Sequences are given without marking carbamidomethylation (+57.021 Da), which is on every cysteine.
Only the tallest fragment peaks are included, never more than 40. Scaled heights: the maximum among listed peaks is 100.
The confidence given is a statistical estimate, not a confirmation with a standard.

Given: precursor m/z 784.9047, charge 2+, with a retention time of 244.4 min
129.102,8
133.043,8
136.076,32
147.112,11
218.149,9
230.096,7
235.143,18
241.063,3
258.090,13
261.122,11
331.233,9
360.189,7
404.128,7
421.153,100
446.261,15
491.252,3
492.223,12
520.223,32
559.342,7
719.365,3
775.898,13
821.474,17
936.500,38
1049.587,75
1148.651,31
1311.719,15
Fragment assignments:
129.102,y1-H2O
133.043,a1
136.076,imm(Y)
147.112,y1
218.149,y2
230.096,a2
258.090,b2
261.122,internal PY
331.233,y3
360.189,internal PYV
421.153,b3
446.261,y4
491.252,internal YVID
492.223,a4
520.223,b4
559.342,y5
775.898,precursor-H2O^2
821.474,y7
936.500,y8
1049.587,y9
1148.651,y10
1311.719,y11
Candidates:
* CPYVIDYVIDLAK, secure, 99%
Mods: only the fixed ones
Formula: C73H113N15O21S
Calculated mass: 1567.7956 Da
Matched intensity: 94%
Cleavages seen: 10 of 12
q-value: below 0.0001
Protein: Bifunctional protein PutA (putA, Q88D80)
Organism: Pseudomonas putida
Observed mass: 1567.795 Da

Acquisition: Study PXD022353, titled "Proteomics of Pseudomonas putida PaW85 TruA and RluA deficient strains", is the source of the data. The sample under study is from Pseudomonas putida KT2440. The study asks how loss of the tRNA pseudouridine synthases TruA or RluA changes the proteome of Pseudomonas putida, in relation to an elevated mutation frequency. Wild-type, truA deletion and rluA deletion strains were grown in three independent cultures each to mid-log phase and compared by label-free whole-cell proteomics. Sample conditions: strain: PaW85 (KT2440 isogenic); material: whole cells; genotype: truA deletion; medium: M9 glucose + casamino acids; time: mid-log phase. Digestion was done with trypsin. Acquisition instrument: LTQ Orbitrap XL.